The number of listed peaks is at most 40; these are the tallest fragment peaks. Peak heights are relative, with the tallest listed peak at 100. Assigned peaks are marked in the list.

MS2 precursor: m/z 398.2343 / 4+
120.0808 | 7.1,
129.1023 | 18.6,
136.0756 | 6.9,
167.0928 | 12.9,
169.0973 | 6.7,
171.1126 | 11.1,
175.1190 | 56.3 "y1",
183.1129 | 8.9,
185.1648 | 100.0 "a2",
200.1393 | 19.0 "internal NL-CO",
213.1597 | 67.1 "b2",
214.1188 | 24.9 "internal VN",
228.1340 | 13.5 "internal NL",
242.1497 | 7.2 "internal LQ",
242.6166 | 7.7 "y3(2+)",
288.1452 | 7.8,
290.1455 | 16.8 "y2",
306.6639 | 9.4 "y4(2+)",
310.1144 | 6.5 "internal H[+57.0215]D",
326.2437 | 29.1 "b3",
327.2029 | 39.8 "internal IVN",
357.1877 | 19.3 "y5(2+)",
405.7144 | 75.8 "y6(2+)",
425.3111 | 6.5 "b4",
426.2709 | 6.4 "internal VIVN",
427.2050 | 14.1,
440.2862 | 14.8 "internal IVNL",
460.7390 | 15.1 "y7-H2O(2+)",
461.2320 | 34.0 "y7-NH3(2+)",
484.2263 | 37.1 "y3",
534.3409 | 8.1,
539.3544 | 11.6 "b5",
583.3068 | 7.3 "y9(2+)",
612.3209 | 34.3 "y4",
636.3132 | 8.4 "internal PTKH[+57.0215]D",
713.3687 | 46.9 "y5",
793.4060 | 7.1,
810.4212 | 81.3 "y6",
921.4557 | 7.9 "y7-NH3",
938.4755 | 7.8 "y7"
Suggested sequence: LVIVNLQPTKH[+57.0215]DR [medium, 80%]; alternatively LVIVNLQPTK[+57.0215]HDR [very low, 5%]
Taxon: Homo sapiens
Neutral mass: 1588.908 Da

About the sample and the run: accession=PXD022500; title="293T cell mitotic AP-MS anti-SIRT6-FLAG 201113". Derived from Homo sapiens. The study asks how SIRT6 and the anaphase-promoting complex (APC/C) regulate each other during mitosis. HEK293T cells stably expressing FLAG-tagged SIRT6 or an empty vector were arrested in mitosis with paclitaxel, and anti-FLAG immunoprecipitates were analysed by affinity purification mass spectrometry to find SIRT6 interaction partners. Conditions of this sample: strain: HEK293T; material: cells; treatment: paclitaxel (mitotic arrest); time: mitosis; medium: DMEM with 10% fetal bovine serum; extract: anti-FLAG immunoprecipitation, in-gel digest. enzyme=trypsin. How were the spectra acquired? On Q Exactive HF, using HCD.